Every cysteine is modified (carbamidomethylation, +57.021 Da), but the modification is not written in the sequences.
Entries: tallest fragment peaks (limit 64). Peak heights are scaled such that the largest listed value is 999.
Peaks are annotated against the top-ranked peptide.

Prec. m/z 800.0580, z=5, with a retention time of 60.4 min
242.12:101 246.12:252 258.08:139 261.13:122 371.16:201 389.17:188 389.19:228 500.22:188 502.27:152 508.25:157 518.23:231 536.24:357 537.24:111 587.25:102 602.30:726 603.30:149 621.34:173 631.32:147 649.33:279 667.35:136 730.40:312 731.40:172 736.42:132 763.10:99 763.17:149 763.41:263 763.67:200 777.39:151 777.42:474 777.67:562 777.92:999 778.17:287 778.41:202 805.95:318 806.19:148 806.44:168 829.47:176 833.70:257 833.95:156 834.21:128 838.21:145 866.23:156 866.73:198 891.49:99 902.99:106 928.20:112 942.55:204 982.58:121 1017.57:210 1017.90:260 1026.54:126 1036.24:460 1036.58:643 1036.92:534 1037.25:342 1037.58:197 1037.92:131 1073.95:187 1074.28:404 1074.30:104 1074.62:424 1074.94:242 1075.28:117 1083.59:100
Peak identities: y2 +AR at 246.12, y6 at 602.30, y7 +K at 730.40, y8 +V at 829.47, y9 +L at 942.55, y14^2 at 736.42, y19^2 at 982.58, y21^2 +AI at 1074.62, y30^3 at 1036.58, b4 at 389.19, b5 +F at 536.24, b6 +L at 649.33, b7 +Q at 777.42, b3-18 at 258.08, b4-18 at 371.16, b5-18 at 518.23, b6-18 at 631.32, b10-18 at 1026.54, b11-18 at 1083.59, a5 at 508.25, a6 at 621.34, b19^2 or y29^3 at 1017.57, b5 13C at 537.24, y6 13C at 603.30, y7 13C at 731.40
Peptide matches:
1. STSLFLQIGPGDFLVHHAIALGLHTTTLILVKGALDAR (confidence 90%)
Modifications: none; Mass error: +4.4 ppm; Explained intensity: 41%; Bond coverage: 13 of 37; From protein: Photosystem I P700 chlorophyll a apoprotein A2 (psaB, P19431); Location: 505-542; Measured neutral mass: 3995.254 Da; Residues the ladder does not order: S1-L4, G9-H17, A18-I19, A20-H24, T25-I29, G33-D36, A37-R38

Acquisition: Sample from Euglena gracilis. Sample conditions: strain: NIES-48; material: cells; treatment: aerobic; medium: nitrogen-free modified Cramer-Myers medium pH 3.5; extract: K-epsilon-GG ubiquitin remnant peptide enrichment; method: timsTOF HT, 60 min gradient, DDA. Enzyme: trypsin. The fragment scans are low resolution (about ±0.5 m/z).